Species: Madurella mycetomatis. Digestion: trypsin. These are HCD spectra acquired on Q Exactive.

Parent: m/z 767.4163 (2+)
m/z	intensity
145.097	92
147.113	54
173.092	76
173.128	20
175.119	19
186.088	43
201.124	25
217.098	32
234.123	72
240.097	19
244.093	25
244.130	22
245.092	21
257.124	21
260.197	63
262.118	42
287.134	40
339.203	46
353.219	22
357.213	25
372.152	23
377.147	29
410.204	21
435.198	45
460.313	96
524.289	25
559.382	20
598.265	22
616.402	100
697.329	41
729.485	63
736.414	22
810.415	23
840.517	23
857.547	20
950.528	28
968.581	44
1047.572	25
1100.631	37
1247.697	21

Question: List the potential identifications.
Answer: {"TANFDQQLGVSIIK": "99%"}

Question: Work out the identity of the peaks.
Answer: 147.11 y1, 260.20 y2, 460.31 y4, 559.38 y5, 616.40 y6, 729.49 y7, 857.55 y8, 1100.63 y10, 1247.70 y11, 173.09 b2, 287.13 b3, 840.52 y8-17, 968.58 y9-17, 145.10 a2, 173.13 int SI-28, 186.09 int AN, 201.12 int SI, 234.12 int NF-28, 244.09 int DQ, 244.13 int GVS, 257.12 int QQ, 262.12 int NF, 357.21 int LGVS, 372.15 int DQQ, 377.15 int NFD

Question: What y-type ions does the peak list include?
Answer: y1, y2, y4, y5, y6, y7, y8, y10 and y11.

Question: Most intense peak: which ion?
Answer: Peak m/z 616.402 -> y6: the last 6 residues (GVSIIK), charge 1+.

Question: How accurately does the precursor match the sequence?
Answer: The calculated m/z comes out at 767.4172, for an error of -1.2 ppm.